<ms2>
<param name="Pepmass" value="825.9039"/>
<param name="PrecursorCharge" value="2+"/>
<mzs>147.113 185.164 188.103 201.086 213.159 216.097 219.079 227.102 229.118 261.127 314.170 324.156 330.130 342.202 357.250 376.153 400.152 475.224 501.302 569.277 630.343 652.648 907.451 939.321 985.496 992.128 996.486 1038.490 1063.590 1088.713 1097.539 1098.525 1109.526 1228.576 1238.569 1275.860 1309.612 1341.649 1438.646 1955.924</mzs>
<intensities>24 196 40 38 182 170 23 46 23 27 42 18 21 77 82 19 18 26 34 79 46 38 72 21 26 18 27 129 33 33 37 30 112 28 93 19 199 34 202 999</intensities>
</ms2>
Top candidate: IVEAEAMNYEGSPIK (99%)
Molecular formula: C72H115N17O25S | Calculated mass: 1649.7971 Da | Intensity explained: 45% | Cleavages seen: 10 of 14 | Protein's organism: Mus musculus | Observed mass: 1649.793 Da | Peptide ends: one end was not made by the enzyme
Explained peaks: [(147.113, "y1"), (185.164, "a2"), (201.086, "internal EA"), (213.159, "b2"), (229.118, "internal VE"), (330.130, "internal EAE"), (342.202, "b3"), (357.250, "y3"), (501.302, "y5"), (630.343, "y6"), (907.451, "y8"), (1038.490, "y9"), (1109.526, "y10"), (1238.569, "y11"), (1309.612, "y12"), (1438.646, "y13")]

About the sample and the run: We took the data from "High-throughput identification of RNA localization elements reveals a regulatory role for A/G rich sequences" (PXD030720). The sample was prepared from Mus musculus. Sample details: material: RNA pull-down eluate from differentiated neuronal cell lysate; extract: desthiobiotinylated RNA affinity purification. The proteins underwent trypsin digestion. The mass spectrometer was Q Exactive HF. Note that fragments of known charge are reported as if singly charged.